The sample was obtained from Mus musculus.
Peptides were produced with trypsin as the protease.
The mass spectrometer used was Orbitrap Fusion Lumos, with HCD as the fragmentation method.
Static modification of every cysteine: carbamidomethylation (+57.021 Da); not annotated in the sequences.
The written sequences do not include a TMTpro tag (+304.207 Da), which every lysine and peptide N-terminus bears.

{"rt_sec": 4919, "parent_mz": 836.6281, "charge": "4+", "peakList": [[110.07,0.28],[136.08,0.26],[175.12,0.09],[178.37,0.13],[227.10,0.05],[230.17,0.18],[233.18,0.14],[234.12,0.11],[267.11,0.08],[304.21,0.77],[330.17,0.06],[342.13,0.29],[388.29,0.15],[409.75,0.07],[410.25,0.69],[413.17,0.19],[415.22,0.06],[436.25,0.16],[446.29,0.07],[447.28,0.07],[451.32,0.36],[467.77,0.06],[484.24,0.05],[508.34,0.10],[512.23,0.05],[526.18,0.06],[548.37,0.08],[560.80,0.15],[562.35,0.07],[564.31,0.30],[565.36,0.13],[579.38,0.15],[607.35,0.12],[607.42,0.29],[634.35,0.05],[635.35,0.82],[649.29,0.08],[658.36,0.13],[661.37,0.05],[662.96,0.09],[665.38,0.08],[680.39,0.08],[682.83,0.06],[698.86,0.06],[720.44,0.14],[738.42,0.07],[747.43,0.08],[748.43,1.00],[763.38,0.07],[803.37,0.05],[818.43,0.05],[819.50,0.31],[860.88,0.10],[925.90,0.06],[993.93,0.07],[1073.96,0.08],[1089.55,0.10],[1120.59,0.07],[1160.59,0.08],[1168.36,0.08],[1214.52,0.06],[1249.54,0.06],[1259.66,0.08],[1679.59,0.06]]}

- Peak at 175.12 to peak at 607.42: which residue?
  The step is 432.30; lysine (K) with a TMTpro tag has residue mass 432.30 and matches it.

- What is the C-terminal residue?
  Arginine, i.e. R.

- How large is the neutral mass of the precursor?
  3342.483 Da, found by subtracting 1.00728 from the m/z and multiplying the difference by 4.

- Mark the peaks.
  748.43 [b4]; 635.35 [b3]; 304.21 [y2^2]; 410.25 [y4^2]; 819.50 [y4]; 564.31 [b2]; 342.13 [internal PED]; 607.42 [y2]; 110.07 [H immonium]; 413.17 [internal PEDA]; 436.25 [b1]; 560.80 [y7^2]; 720.44 [a4]; 607.35 [a3]; 1089.55 [b7]; 860.88 [y13-98^2]; 175.12 [y1]; 649.29 [internal PEDAVH]; 267.11 [internal HE]; 1259.66 [b9]; 1160.59 [b8]; 1120.59 [y7]; 763.38 [b11^2]; 993.93 [y15-98^2]; 1249.54 [y20-98^2]; 682.83 [y9^2]; 467.77 [y5^2]; 698.86 [b10^2]; 803.37 [y12-98^2]; 227.10 [internal PE]; 512.23 [internal PEDAV]

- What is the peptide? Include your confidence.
  1. MQAIPEDAVHEDS[Phospho]GDEDGEDPDKR, 99%

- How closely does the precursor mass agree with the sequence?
  Calculated m/z: 836.6284; error: -0.3 ppm.

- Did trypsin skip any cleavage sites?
  The chain stayed uncut after K23, which makes 1.

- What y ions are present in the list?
  y1, y2, y4, y5, y7 and y9.

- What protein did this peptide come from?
  Histone deacetylase 2 (Hdac2, P70288), residues 382 to 405.